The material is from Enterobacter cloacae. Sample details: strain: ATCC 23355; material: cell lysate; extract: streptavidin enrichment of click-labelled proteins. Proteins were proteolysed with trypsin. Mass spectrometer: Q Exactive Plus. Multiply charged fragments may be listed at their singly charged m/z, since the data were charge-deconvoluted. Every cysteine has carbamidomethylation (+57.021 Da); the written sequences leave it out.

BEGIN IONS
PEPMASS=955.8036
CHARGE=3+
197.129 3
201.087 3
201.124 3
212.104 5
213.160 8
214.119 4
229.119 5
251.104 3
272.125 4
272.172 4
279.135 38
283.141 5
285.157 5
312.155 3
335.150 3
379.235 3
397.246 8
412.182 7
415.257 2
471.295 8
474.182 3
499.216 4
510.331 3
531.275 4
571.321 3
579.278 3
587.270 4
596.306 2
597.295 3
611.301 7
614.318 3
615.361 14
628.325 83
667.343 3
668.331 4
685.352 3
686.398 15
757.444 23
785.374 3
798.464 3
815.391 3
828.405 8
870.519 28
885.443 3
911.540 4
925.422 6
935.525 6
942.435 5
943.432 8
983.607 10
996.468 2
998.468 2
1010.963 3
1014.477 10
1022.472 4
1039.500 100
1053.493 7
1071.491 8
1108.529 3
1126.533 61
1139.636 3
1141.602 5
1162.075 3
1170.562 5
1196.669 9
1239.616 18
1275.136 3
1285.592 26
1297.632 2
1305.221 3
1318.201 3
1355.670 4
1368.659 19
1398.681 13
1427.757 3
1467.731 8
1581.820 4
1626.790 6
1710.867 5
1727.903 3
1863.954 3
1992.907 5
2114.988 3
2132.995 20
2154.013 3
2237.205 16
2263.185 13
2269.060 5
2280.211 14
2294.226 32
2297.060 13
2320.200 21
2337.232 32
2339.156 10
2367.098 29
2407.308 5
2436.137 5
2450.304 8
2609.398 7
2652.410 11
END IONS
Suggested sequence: EAIEK(+43.01)AEEAGVDLVEISPNAEPPVCR, low, 60%; else (+43.01)-EAIEKAEEAGVDLVEISPNAEPPVCR, very low, 20%
Assignments (top candidate): internal-PV = 197.129; b2 = 201.087; internal-IS = 201.124; internal-PN = 212.104; internal-LV = 213.160; internal-DL = 229.119; internal-GVD = 272.125; internal-PNA = 283.141; y2 = 335.150; internal-PNAE = 412.182; y4 = 531.275; b5-H2O = 596.306; b5-NH3 = 597.295; y5-NH3 = 611.301; b5 = 614.318; y5 = 628.325; b6-H2O = 667.343; b6-NH3 = 668.331; b6 = 685.352; y7 = 828.405; b8-H2O = 925.422; b8 = 943.432; b9-H2O = 996.468; b9 = 1014.477; y9-NH3 = 1022.472; y9 = 1039.500; b10-H2O = 1053.493; b10 = 1071.491; y10-H2O = 1108.529; y10 = 1126.533; b11 = 1170.562; y11 = 1239.616; b12 = 1285.592; y12 = 1368.659; b13 = 1398.681; y13 = 1467.731; b15 = 1626.790